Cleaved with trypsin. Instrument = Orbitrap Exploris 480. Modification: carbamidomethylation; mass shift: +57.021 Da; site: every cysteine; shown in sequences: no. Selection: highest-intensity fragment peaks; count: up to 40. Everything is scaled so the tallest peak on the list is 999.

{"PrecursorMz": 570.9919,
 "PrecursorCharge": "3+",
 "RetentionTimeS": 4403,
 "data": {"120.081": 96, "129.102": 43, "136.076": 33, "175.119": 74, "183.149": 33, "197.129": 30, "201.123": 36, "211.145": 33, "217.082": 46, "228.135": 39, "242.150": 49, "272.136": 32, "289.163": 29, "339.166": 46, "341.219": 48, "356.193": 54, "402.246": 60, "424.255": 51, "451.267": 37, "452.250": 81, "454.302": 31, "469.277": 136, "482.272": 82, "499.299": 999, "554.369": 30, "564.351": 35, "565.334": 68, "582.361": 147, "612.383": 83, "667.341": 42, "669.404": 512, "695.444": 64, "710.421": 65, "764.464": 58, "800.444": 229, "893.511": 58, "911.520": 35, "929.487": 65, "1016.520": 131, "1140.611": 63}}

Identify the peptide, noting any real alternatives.
QLNILISEMGLPLNR, secure

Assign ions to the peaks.
m/z 175.12: y1
m/z 183.15: internal-LP-CO
m/z 201.12: internal-IS
m/z 211.15: internal-LP
m/z 217.08: internal-SE
m/z 228.14: internal-LN
m/z 242.15: b2
m/z 272.14: y2-NH3
m/z 289.16: y2
m/z 339.17: b3-NH3
m/z 341.22: internal-LNI
m/z 356.19: b3
m/z 402.25: y3
m/z 451.27: b4-H2O
m/z 452.25: b4-NH3
m/z 454.30: internal-LNIL
m/z 469.28: b4
m/z 482.27: y4-NH3
m/z 499.30: y4
m/z 554.37: a5
m/z 564.35: b5-H2O
m/z 565.33: b5-NH3
m/z 582.36: b5
m/z 612.38: y5
m/z 669.40: y6
m/z 695.44: b6
m/z 764.46: b7-H2O
m/z 800.44: y7
m/z 893.51: b8-H2O
m/z 911.52: b8
m/z 929.49: y8
m/z 1016.52: y9

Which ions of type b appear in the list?
b2, b3, b4, b5, b6 and b8.

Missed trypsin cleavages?
Zero missed sites.

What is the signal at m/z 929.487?
It is y8 at m/z 929.487: the last 8 residues (EMGLPLNR), charge 1+.

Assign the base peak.
That's y4 at m/z 499.299, in other words the last 4 residues (PLNR), charge 1+.